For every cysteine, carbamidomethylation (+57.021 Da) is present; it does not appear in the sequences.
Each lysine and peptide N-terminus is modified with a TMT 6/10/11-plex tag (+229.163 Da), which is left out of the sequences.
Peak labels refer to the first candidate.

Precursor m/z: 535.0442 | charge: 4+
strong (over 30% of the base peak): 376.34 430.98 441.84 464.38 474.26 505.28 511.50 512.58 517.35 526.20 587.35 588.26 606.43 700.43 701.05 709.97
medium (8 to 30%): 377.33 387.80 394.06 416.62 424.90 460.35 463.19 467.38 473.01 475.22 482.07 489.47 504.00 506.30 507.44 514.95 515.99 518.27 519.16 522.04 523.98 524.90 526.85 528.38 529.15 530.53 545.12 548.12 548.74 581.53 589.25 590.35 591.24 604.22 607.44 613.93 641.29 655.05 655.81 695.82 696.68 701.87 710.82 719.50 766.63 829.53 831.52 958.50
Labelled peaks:
mz,ion
376.34,y1
505.28,y2
606.43,y3
719.50,y4
522.04,y7++
590.35,y8++
655.05,y9++
587.35,b3
700.43,b4
829.53,b5
958.50,b6
641.29,b9++
709.97,b10++
766.63,b11++
511.50,b11+++
588.26,b13+++
701.05,b10-H2O++
377.33,y1 iso1
506.30,y2 iso1
607.44,y3 iso1
Possible identities: {"VEELEEHVSHLTEK": "99%"}
Modifications: only the fixed ones
Theoretical neutral mass: 2136.1468 Da
Error: +0.4 ppm
Intensity explained: 42%
Backbone bonds with an ion: 10 of 13
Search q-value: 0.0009
Source protein: Formin-like protein 3 (FMNL3, Q8IVF7)
Location: 398-411
Precursor neutral mass: 2136.148 Da

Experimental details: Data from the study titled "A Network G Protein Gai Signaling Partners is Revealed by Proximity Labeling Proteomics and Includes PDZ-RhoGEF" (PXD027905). The sample was taken from Homo sapiens. The digest was prepared with trypsin. MS instrument: Orbitrap Fusion | fragmentation: CID. Low-resolution MS/MS; allow 0.5 m/z on fragment masses.